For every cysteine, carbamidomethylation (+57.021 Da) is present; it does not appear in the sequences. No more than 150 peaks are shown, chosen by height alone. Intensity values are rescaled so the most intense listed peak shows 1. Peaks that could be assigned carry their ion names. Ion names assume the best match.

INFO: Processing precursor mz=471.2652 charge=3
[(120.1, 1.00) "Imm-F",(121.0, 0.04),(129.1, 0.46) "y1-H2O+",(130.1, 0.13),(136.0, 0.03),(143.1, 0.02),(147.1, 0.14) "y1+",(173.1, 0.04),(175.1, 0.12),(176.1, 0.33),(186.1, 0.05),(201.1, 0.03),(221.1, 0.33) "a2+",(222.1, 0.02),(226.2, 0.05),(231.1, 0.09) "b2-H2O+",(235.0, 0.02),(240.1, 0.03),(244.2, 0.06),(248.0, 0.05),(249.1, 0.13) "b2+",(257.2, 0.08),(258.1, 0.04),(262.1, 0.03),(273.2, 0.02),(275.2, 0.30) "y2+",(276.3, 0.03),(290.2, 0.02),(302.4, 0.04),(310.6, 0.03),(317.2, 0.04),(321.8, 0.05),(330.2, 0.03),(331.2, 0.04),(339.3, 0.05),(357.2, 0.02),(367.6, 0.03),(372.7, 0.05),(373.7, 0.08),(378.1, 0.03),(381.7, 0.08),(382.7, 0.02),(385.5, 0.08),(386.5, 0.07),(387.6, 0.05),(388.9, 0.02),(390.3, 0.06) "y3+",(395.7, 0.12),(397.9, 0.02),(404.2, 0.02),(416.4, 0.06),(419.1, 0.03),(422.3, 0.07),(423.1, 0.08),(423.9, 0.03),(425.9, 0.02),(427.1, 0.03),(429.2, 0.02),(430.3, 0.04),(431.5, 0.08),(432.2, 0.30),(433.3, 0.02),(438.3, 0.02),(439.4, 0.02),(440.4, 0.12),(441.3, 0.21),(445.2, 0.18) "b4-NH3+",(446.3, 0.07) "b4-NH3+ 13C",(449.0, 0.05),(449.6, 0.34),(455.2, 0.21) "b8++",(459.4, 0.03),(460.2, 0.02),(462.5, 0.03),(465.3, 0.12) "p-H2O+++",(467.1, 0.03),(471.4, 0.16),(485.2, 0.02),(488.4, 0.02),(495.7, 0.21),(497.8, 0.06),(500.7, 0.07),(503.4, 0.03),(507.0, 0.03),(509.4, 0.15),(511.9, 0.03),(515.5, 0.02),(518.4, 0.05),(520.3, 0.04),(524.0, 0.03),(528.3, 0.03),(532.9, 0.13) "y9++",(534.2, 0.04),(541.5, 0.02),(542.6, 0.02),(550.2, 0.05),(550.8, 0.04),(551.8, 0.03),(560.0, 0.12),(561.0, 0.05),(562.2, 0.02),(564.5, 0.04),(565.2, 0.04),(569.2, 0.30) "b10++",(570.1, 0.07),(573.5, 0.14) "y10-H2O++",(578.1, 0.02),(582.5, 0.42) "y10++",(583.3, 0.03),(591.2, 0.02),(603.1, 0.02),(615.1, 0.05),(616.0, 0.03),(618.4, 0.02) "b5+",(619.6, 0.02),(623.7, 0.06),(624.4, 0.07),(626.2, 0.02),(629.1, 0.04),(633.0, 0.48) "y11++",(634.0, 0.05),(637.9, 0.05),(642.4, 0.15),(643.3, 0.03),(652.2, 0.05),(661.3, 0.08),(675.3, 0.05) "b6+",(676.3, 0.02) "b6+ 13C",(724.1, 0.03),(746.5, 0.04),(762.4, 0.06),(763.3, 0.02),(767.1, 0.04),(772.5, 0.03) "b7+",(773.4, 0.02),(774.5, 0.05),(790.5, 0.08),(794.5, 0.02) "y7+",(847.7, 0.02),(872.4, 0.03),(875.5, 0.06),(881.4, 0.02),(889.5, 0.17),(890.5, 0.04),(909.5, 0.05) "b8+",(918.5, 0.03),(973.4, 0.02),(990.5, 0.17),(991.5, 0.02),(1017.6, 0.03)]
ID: FTVNRGPHIDKK - 0.99
Mods: none
Formula: C63H102N20O17
Error: +0.4 ppm
Share of listed intensity explained: 40%
Neutral mass: 1410.774 Da

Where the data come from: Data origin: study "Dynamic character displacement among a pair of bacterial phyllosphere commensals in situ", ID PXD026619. The study covers Rhizobium sp. Leaf68 and Sphingomonas sp. Leaf257. Two leaf commensal bacteria, Sphingomonas Leaf257 and Rhizobium Leaf68, were recovered from Arabidopsis phyllosphere after mono- or co-colonization and their proteomes compared. Growth on agar served as a reference to in planta conditions. The aim was to test whether co-occurrence shifts proteome allocation. Cleavage enzyme: trypsin. Instrument and fragmentation method: Orbitrap Fusion, HCD. MS2 resolution: low (0.5 m/z tolerance).